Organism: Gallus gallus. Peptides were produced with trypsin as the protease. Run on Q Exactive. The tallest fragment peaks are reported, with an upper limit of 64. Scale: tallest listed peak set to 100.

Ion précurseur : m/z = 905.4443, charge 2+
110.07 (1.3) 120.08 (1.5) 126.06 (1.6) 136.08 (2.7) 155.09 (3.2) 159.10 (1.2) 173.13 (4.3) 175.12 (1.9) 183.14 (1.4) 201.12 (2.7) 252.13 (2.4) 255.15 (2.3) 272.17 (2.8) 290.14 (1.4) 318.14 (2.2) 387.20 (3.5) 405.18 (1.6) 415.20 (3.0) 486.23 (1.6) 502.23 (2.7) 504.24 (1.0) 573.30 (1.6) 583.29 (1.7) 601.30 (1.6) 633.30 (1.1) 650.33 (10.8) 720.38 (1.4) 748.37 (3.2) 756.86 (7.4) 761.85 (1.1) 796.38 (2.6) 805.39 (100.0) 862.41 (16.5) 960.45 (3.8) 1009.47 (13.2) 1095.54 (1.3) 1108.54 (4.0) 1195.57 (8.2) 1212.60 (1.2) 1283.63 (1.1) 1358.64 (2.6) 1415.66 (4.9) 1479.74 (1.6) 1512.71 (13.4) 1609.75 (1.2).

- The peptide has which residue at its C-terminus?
  R = arginine.

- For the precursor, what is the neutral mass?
  A neutral mass of 1808.874 Da follows from (m/z − 1.00728) × 2.

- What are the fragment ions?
  * 120.08 = imm F
* 136.08 = imm Y
* 173.13 = a2
* 175.12 = y1
* 201.12 = b2
* 252.13 = int. PPG
* 255.15 = y2-NH3
* 272.17 = y2
* 318.14 = int. PGY
* 405.18 = int. PGYS
* 415.20 = int. PPGY
* 502.23 = int. PPGYS
* 504.24 = int. PGYSV
* 601.30 = int. PPGYSV
* 633.30 = y5-NH3
* 650.33 = y5
* 756.86 = y13^2
* 796.38 = y14-H2O^2
* 805.39 = y14^2
* 862.41 = y7
* 1009.47 = y8
* 1108.54 = y9
* 1195.57 = y10
* 1358.64 = y11
* 1415.66 = y12
* 1512.71 = y13
* 1609.75 = y14

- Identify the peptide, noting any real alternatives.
  SLPPGYSVFPDYTNPR
How sure: almost certain

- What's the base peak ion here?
  m/z 805.39 is assigned as y14^2, that is, the last 14 residues (PPGYSVFPDYTNPR), charge 2+.

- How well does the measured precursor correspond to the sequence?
  Using the theoretical m/z of 905.4440, one obtains an error of +0.4 ppm.

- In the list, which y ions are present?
  y1, y2, y5, y7, y8, y9, y10, y11, y12, y13 and y14.